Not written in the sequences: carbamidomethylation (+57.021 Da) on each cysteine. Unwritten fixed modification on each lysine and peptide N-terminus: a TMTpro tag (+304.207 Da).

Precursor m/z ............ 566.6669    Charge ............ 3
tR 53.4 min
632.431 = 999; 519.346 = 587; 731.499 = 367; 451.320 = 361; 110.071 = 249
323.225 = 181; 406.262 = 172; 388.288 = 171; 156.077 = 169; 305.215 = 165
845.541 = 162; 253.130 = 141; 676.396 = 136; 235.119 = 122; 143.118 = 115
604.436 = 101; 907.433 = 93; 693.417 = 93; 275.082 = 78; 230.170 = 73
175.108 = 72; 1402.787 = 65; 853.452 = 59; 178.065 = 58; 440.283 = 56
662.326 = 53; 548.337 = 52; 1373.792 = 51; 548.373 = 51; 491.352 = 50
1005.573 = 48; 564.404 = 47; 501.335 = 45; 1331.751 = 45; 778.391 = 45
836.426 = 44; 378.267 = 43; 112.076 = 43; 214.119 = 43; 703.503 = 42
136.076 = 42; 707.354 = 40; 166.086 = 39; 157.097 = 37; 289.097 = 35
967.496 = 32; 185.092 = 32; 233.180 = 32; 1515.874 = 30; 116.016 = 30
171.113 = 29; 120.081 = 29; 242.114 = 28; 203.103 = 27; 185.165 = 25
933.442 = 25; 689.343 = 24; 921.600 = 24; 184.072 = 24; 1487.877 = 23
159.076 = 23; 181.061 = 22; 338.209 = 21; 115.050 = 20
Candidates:
* TLLVNCQNK (confidence 0.99)
PTMs: only the fixed ones | Theoretical neutral mass: 1696.9791 Da | Precursor error: -0.1 ppm | Bond coverage: 7 of 8 | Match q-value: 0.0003 | Protein: TBC1 domain family, member 15 (Tbc1d15, F7EZ89) | Location: 192-200
Peak identities: 451.320 -> y1, 693.417 -> y3, 853.452 -> y4, 967.496 -> y5, 406.262 -> b1, 519.346 -> b2, 632.431 -> b3, 731.499 -> b4, 845.541 -> b5, 1005.573 -> b6, 548.337 -> y2-NH3, 676.396 -> y3-NH3, 836.426 -> y4-NH3, 501.335 -> b2-H2O, 378.267 -> a1, 491.352 -> a2, 604.436 -> a3, 703.503 -> a4, 214.119 -> internal VN, 275.082 -> internal NC, 289.097 -> internal CQ, 305.215 -> whole tag

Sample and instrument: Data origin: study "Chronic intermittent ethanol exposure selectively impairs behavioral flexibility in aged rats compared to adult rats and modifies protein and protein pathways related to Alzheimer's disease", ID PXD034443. Sample: Rattus norvegicus. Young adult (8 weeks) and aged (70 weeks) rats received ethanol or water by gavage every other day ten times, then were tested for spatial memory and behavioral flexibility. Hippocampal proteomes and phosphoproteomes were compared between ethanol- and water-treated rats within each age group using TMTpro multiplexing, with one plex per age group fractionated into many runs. Sample conditions: material: hippocampus; time: young adult (8 weeks old at start); tmt mix: ethanol gavage and water gavage rats; fraction: 15. The proteins were cleaved with trypsin. Spectra from Q Exactive HF.